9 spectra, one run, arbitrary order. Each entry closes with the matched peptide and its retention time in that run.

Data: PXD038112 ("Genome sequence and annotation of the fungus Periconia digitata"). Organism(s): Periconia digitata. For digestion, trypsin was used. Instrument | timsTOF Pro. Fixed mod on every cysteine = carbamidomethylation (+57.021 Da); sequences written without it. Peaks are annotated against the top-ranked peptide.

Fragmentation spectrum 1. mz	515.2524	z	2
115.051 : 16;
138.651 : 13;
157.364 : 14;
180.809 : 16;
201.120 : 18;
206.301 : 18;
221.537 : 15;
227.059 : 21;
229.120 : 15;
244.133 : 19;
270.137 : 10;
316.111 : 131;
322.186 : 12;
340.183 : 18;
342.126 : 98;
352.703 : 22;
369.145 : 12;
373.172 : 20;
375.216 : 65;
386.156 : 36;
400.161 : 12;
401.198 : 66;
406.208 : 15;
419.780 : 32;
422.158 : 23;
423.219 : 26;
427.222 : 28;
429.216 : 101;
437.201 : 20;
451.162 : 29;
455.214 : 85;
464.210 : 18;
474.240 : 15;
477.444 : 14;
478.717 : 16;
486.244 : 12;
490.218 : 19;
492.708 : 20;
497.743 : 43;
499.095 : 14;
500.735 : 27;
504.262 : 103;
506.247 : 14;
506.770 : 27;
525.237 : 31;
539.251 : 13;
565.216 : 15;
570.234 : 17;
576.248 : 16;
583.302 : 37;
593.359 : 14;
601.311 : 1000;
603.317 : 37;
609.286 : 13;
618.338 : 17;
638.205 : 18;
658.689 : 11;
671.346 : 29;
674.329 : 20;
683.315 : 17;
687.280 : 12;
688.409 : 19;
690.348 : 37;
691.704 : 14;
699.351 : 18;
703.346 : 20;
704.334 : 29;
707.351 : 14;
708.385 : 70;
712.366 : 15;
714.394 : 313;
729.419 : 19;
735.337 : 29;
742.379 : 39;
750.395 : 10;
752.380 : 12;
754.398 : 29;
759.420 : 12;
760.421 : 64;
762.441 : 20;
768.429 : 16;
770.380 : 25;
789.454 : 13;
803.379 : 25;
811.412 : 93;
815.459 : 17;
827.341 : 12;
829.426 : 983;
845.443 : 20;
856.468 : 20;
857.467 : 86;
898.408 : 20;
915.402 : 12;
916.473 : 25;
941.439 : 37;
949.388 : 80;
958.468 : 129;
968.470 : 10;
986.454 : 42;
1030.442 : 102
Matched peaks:
mz,ion
375.216,y3
504.262,y4
601.311,y5
714.394,y6
829.426,y7
958.468,y8
316.111,b3
486.244,y4-H2O
583.302,y5-H2O
811.412,y7-H2O
406.208,y7-H2O²⁺
941.439,y8-NH3
506.247,prec-H2O²⁺
340.183,internal-LPE
342.126,internal-PED
Proposed peptide: AEDLPEDLK
Match probability: 99%
Retention time: 18.8 min

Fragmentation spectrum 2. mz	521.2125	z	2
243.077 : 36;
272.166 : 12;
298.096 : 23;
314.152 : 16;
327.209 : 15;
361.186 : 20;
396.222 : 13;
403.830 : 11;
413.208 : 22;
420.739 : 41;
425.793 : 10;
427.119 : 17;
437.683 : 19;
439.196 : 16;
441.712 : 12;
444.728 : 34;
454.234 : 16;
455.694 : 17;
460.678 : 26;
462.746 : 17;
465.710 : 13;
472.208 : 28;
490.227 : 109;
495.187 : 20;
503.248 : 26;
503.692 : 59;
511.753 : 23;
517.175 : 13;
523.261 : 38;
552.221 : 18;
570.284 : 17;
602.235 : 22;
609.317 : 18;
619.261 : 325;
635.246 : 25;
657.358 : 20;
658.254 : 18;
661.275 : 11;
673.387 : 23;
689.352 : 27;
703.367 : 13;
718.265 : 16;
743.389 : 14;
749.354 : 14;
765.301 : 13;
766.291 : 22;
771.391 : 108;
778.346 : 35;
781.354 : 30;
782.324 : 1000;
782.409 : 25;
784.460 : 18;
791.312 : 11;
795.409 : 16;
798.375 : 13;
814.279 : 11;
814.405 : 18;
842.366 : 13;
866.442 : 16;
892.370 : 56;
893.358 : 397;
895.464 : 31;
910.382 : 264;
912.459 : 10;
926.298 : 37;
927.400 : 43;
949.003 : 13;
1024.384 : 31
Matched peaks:
mz,ion
361.186,y3
490.227,y4
619.261,y5
782.324,y6
910.382,y7
455.694,y7²⁺
472.208,y4-H2O
602.235,y5-NH3
765.301,y6-NH3
892.370,y7-H2O
893.358,y7-NH3
243.077,b2-NH3
Proposed peptide: MQYEEGER
Match probability: 99%
Retention time: 6.8 min

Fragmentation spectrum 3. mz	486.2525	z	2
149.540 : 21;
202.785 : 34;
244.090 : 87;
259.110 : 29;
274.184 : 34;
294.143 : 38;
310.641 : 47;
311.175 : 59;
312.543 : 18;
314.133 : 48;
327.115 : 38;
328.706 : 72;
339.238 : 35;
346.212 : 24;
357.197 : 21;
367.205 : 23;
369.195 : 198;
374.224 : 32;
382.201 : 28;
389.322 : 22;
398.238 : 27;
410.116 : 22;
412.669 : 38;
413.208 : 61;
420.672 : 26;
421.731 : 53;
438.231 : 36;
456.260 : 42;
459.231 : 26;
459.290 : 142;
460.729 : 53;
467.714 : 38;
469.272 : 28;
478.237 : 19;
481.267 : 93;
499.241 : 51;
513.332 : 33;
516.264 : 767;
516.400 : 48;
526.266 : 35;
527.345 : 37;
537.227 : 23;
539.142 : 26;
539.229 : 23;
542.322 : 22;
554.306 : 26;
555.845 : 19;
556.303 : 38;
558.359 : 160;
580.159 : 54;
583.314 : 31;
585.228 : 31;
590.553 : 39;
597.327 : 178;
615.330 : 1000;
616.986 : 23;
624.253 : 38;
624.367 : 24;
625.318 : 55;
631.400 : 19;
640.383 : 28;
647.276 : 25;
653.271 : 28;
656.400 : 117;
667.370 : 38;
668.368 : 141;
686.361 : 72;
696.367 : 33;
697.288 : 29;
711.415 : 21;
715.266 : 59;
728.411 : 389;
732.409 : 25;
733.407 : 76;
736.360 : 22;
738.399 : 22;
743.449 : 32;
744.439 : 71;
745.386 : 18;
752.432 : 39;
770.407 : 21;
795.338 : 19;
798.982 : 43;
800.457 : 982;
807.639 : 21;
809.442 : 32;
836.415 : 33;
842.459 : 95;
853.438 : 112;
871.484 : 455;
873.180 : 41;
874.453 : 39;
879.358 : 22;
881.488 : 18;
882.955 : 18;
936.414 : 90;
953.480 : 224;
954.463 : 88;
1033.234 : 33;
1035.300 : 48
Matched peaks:
mz,ion
369.195,y3
516.264,y4
615.330,y5
728.411,y6
842.459,y7
421.731,y7²⁺
244.090,b2
499.241,y4-NH3
438.231,b4-H2O
Proposed peptide: ENIVFGHR
Match probability: 98%
Likely interfering peptide: VAGGGAVLAAGK (2+), giving b6 413.208, y5 459.290, y6 558.359, y10 800.457
Retention time: 12.1 min

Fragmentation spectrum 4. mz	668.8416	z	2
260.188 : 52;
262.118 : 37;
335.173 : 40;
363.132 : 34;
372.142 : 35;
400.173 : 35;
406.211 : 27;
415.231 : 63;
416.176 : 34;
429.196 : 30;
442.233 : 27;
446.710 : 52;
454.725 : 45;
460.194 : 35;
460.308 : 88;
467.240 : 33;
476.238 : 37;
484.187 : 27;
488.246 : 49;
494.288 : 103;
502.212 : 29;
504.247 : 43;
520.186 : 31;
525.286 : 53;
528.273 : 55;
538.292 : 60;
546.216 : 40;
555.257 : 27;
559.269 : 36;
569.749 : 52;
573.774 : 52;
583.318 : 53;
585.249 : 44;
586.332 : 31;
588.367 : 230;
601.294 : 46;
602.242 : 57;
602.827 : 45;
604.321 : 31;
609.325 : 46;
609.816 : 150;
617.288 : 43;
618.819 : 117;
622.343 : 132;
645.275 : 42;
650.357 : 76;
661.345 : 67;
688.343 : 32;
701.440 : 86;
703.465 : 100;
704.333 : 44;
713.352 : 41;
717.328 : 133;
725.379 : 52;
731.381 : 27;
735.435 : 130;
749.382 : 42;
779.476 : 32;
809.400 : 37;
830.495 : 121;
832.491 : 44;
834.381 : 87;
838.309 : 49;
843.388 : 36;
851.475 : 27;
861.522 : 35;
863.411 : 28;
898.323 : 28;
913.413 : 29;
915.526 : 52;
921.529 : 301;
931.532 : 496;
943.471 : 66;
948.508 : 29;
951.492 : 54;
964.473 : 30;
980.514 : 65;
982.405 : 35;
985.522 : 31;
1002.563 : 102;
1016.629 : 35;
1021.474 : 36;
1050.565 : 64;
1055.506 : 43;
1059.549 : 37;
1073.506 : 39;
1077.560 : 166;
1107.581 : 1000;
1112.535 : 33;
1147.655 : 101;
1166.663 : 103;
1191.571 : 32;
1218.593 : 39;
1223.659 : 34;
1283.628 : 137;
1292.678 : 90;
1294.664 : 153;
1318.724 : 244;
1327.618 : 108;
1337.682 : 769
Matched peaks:
mz,ion
494.288,y4
735.435,y6
921.529,y7
1050.565,y8
1107.581,y9
416.176,b4
843.388,b7
1218.593,y10-NH3
609.325,y10-H2O²⁺
609.816,y10-NH3²⁺
1073.506,b9-H2O
Proposed peptide: TQGEWLQTFVK
Match probability: 99%
Retention time: 32.3 min

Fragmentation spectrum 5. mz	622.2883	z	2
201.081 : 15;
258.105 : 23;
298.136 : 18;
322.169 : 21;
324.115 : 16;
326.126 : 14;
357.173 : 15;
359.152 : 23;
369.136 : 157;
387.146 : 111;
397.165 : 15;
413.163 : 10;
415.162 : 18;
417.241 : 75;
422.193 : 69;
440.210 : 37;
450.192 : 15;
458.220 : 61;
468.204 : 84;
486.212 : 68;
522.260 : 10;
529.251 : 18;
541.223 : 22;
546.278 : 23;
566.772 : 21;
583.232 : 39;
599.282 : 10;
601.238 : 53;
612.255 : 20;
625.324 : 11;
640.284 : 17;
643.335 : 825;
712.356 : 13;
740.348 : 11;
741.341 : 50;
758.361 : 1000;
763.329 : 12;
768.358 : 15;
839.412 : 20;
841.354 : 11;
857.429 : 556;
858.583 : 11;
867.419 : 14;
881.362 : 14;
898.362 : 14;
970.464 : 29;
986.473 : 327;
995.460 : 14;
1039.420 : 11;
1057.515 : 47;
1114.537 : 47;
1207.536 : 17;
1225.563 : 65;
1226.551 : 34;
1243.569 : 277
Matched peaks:
mz,ion
417.241,y4
546.278,y5
643.335,y6
322.169,y6²⁺
758.361,y7
857.429,y8
986.473,y9
1057.515,y10
529.251,y10²⁺
1114.537,y11
258.105,b3
387.146,b4
486.212,b5
601.238,b6
898.362,b9
625.324,y6-H2O
740.348,y7-H2O
741.341,y7-NH3
839.412,y8-H2O
369.136,b4-H2O
468.204,b5-H2O
583.232,b6-H2O
359.152,a4
458.220,a5
1243.569,prec
298.136,internal-PEA
357.173,internal-GAEV
413.163,internal-DPEA
Proposed peptide: EGAEVDPEAQAK
Match probability: 99%
Retention time: 11.2 min

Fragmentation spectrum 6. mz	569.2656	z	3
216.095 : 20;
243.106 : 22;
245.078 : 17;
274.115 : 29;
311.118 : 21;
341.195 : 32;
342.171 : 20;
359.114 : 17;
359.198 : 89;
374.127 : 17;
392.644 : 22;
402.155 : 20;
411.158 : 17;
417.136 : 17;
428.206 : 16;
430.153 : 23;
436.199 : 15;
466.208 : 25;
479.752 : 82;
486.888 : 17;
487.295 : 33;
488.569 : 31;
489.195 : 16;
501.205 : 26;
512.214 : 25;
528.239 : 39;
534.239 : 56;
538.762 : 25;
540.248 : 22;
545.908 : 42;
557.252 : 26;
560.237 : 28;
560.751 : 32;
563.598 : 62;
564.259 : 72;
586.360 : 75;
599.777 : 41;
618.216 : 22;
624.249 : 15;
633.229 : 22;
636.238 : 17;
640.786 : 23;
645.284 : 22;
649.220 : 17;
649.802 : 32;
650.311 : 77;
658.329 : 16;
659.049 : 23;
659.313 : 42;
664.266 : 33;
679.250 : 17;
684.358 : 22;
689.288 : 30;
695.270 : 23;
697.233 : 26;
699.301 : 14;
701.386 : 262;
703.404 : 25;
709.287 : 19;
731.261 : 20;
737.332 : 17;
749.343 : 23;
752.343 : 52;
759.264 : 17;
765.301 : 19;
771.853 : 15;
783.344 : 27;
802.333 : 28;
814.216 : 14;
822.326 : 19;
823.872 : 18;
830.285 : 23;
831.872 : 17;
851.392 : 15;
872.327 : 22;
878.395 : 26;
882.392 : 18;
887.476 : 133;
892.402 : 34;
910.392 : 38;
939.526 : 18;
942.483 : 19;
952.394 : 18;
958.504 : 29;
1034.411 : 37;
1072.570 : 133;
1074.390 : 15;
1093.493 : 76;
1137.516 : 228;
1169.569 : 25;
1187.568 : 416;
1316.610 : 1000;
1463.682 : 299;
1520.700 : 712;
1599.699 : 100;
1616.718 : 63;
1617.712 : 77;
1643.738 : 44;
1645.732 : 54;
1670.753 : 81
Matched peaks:
mz,ion
359.198,y3
487.295,y4
586.360,y5
701.386,y6
887.476,y7
958.504,y8
479.752,y8²⁺
1187.568,y10
1316.610,y11
1463.682,y12
1520.700,y13
243.106,b3
341.195,y3-H2O
342.171,y3-NH3
684.358,y6-NH3
1169.569,y10-H2O
649.802,y11-H2O²⁺
752.343,y13-NH3²⁺
1616.718,y14-H2O
1617.712,y14-NH3
501.205,b5-H2O
731.261,b7-NH3
359.114,internal-EDN
430.153,internal-EDNA
Proposed peptide: ANGFEDNAWDVKPSR
Match probability: 99%
Retention time: 21.2 min

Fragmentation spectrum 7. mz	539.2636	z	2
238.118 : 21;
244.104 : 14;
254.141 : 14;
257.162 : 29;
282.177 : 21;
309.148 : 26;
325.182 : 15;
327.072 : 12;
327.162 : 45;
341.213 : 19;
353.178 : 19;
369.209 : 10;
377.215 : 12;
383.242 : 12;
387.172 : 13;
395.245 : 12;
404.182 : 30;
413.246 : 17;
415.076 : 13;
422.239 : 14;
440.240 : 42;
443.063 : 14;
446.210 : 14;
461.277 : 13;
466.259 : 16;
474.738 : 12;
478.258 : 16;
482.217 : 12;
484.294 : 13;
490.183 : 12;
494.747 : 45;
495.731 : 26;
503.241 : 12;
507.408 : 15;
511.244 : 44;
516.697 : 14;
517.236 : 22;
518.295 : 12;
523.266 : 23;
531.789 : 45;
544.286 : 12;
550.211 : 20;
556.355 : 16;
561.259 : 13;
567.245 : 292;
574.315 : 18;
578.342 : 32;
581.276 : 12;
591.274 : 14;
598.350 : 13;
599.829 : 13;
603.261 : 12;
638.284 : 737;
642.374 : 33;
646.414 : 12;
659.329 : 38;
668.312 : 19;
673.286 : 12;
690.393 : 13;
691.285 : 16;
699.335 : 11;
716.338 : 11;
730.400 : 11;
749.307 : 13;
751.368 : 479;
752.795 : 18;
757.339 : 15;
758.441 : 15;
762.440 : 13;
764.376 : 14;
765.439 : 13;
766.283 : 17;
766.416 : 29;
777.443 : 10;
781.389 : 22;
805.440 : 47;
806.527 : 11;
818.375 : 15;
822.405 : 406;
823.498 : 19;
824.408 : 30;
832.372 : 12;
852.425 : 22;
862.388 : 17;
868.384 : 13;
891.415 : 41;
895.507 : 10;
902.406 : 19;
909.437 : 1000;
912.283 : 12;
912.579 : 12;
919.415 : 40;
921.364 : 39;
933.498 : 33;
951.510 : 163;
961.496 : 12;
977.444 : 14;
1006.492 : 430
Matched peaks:
mz,ion
404.182,y3
567.245,y4
638.284,y5
751.368,y6
822.405,y7
909.437,y8
1006.492,y9
327.162,b4
440.240,b5
550.211,y4-NH3
891.415,y8-H2O
446.210,y8-H2O²⁺
494.747,y9-H2O²⁺
238.118,b3-H2O
309.148,b4-H2O
422.239,b5-H2O
369.209,internal-PSAI
Proposed peptide: APSAIAYNDR
Match probability: 99%
Retention time: 11.9 min

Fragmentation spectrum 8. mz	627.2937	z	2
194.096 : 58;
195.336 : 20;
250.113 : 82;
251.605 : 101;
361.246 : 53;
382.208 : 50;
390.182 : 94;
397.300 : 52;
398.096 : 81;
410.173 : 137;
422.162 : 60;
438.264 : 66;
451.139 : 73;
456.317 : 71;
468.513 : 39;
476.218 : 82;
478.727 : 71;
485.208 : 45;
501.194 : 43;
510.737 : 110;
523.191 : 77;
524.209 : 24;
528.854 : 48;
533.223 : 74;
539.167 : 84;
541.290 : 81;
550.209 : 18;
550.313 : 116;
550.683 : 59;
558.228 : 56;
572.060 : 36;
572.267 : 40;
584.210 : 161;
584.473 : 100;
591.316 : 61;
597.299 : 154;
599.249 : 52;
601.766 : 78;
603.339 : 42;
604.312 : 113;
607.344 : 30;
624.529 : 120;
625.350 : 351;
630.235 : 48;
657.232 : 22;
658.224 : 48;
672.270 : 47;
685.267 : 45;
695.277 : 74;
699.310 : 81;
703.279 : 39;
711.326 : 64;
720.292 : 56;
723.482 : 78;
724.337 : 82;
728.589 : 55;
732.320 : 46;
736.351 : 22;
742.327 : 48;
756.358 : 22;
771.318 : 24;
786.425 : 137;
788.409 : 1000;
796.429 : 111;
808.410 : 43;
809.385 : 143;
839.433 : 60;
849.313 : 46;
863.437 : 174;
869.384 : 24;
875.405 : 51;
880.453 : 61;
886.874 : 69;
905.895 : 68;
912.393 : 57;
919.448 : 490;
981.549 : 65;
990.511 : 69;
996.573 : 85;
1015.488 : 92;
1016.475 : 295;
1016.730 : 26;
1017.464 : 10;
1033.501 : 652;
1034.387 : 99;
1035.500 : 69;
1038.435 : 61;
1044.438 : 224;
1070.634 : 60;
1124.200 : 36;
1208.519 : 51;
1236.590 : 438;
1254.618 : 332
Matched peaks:
mz,ion
361.246,y3
625.350,y5
788.409,y6
919.448,y7
1033.501,y8
607.344,y5-H2O
1015.488,y8-H2O
1016.475,y8-NH3
Proposed peptide: GYNMYTYITK
Match probability: 99%
Retention time: 26.4 min

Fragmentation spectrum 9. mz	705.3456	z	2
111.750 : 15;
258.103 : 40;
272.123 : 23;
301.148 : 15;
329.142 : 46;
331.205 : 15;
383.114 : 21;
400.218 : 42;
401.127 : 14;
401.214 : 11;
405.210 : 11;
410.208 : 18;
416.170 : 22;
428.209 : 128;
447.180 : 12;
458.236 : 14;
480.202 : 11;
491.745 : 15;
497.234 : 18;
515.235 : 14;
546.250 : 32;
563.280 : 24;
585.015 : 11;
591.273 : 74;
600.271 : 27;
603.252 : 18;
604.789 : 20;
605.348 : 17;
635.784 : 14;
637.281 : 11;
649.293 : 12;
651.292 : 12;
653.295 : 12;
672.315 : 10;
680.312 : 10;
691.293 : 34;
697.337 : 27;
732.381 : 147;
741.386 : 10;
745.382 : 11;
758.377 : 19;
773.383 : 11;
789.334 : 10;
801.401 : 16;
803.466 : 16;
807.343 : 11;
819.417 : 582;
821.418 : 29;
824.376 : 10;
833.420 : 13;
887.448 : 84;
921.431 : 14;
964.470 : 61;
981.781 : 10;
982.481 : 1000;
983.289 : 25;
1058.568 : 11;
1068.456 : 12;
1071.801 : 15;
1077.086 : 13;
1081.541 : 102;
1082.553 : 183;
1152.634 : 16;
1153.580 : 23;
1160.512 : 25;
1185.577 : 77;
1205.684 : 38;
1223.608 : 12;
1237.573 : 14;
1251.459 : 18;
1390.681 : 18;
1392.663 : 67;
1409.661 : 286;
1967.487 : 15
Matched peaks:
mz,ion
732.381,y6
819.417,y7
410.208,y7²⁺
982.481,y8
491.745,y8²⁺
1081.541,y9
1223.608,y11
258.103,b3
329.142,b4
428.209,b5
591.273,b6
807.343,b8
801.401,y7-H2O
964.470,y8-H2O
789.334,b8-H2O
301.148,a4
400.218,a5
563.280,a6
272.123,internal-EAA
405.210,internal-AAVY
Proposed peptide: GEAAVYSETEVVR
Match probability: 99%
Retention time: 19.5 min